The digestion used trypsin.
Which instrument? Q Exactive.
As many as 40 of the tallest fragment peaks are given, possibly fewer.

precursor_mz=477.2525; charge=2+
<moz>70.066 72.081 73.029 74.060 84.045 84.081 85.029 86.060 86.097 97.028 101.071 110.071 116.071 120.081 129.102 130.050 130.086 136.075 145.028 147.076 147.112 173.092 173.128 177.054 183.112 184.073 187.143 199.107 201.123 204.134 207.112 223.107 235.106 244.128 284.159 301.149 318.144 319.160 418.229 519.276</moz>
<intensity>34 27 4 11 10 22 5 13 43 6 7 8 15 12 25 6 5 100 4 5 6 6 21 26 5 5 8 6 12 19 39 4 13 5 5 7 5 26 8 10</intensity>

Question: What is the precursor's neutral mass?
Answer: Computed: 952.490 Da. Method: (m/z − 1.00728) × 2.

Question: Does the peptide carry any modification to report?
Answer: Yes, it is modified: deamidation on N7.

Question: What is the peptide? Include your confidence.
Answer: YATVTVN[+0.9840]GK, confident

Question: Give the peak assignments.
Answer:
m/z 72.081: imm(V)
m/z 74.060: imm(T)
m/z 84.081: imm(K-NH3)
m/z 129.102: y1-H2O
m/z 130.086: y1-NH3
m/z 136.075: imm(Y)
m/z 147.112: y1
m/z 173.092: internal AT
m/z 173.128: internal TV-CO
m/z 183.112: internal TV-H2O
m/z 201.123: internal TV
m/z 204.134: y2
m/z 207.112: a2
m/z 235.106: b2
m/z 301.149: y3-H2O
m/z 318.144: b3-H2O
m/z 319.160: y3
m/z 418.229: y4
m/z 519.276: y5

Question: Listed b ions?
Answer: b2.

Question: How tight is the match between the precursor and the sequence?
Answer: Since the calculated m/z is 477.2506, the error works out to +4.1 ppm.

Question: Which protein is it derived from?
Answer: Glycosyl hydrolase family 43 protein (ABL_07746, A0A100IQ58), residues 521 to 529 (not unique: other genes encoding it, 3).